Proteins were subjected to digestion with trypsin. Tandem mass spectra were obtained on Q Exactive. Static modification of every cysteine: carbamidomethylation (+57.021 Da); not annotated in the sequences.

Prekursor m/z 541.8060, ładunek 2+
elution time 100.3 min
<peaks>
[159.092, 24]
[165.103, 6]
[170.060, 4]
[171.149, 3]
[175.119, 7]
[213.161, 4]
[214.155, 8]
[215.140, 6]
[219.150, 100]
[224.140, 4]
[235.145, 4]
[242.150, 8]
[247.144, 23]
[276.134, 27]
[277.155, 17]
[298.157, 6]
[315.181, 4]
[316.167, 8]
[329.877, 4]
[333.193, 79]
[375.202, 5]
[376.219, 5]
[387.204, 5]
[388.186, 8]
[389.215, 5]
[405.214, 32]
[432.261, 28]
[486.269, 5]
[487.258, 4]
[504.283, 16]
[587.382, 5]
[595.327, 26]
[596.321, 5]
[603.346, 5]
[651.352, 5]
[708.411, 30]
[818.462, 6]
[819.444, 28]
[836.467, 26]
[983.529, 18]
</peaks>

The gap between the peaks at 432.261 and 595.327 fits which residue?
The observed gap, 163.066, agrees with the residue mass of tyrosine (Y), 163.063.

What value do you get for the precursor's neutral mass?
1081.597 Da, i.e. (m/z − 1.00728) × 2.

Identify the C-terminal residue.
Lysine, i.e. K.

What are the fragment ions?
333.193 [y2 +WK]; 432.261 [y3 +V]; 595.327 [y4 +Y]; 708.411 [y5 +L]; 836.467 [y6 +Q]; 983.529 [y7 +F]; 247.144 [b2 +VF]; 375.202 [b3 +Q]; 651.352 [b5 +LY]; 315.181 [y2-H2O]; 316.167 [y2-NH3]; 819.444 [y6-NH3]; 219.150 [a2]; 214.155 [int QL-CO]; 242.150 [int QL]; 276.134 [int FQ]; 277.155 [int LY]; 405.214 [int QLY]; 504.283 [int QLYV]; 159.092 [Imm-W]

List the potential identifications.
VFQLYVWK (very strong)

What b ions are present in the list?
b2, b3 and b5.